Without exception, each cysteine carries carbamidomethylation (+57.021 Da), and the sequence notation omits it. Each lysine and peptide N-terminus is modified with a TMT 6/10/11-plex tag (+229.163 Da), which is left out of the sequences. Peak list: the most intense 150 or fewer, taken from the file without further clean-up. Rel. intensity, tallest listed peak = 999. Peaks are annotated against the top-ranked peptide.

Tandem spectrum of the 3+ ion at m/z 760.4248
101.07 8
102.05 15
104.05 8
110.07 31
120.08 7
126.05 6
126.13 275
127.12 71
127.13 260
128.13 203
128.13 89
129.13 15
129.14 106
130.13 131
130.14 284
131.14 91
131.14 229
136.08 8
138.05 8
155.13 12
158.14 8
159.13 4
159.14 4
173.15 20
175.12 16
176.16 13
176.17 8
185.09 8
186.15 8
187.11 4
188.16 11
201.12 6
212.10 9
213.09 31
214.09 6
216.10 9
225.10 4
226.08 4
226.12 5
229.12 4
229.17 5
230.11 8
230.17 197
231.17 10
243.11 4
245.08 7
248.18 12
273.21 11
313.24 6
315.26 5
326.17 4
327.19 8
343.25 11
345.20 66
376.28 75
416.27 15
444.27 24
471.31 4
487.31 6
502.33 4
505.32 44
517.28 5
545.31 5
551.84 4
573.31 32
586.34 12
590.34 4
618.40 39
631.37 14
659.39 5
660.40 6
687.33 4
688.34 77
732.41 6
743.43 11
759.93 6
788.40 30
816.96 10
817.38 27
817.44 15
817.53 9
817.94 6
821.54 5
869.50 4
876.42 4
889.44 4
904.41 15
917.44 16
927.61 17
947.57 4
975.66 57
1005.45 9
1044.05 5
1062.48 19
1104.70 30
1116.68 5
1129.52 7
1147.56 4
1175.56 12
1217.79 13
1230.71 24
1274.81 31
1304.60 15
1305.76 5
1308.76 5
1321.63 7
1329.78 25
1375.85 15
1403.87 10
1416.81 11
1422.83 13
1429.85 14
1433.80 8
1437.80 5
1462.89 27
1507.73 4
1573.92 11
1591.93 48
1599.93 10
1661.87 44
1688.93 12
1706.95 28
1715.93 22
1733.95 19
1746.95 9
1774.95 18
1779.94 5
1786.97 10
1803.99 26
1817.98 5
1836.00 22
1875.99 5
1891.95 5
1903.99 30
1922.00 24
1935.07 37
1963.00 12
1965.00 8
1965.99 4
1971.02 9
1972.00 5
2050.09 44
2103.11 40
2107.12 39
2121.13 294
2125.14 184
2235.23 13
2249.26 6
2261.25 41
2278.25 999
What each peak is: 130.14 = reporter, 126.13 = reporter, 127.13 = reporter, 131.14 = reporter, 128.13 = reporter, 230.17 = cleaved tag, 130.13 = reporter, 129.14 = reporter, 131.14 = reporter, 128.13 = reporter, 688.34 = b4, 376.28 = y1, 127.12 = reporter, 345.20 = b1, 975.66 = y4, 1591.93 = y10, 1661.87 = b11, 505.32 = y2, 618.40 = y3, 1935.07 = y13, 573.31 = b3, 1274.81 = y7, 1903.99 = b13, 1104.70 = y5, 1706.95 = y11, 817.38 = b5, 1462.89 = y9, 444.27 = b2, 1836.00 = y12, 1062.48 = b8, 1774.95 = b12, 1375.85 = y8, 1304.60 = b10, 129.13 = reporter, 416.27 = a2, 102.05 = Imm-E, 904.41 = b6, 1217.79 = y6, 1175.56 = b9, 1688.93 = y11-H2O, 1573.92 = y10-H2O, 231.17 = cleaved tag M+1, 1746.95 = a12, 1005.45 = b7, 487.31 = y2-H2O, 545.31 = a3, 1875.99 = a13, 1817.98 = y12-H2O, 1147.56 = a9, 876.42 = a6
Peptide call: DVEDESTGLEKIEK
ID confidence: almost certain
Mods: only the fixed ones
Molecular formula: C90[13C]12H170N19[15N]3O35
Precursor error: +0.6 ppm
Intensity explained: 54%
Cleavages seen: 13 of 13
Protein: Serpin B5 (SERPINB5, P36952)
Protein positions: 235-248
Neutral mass: 2278.253 Da

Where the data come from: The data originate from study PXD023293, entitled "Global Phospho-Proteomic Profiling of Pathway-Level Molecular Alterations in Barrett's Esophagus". Organism of origin: Homo sapiens. Recorded for this sample: material: esophageal biopsy; multiplexed: Barrett's esophagus, paired adjacent normal and non-Barrett's control biopsies. Proteolysis: trypsin. Measurements were performed with Q Exactive HF-X as the instrument. Note that fragments of known charge are reported as if singly charged.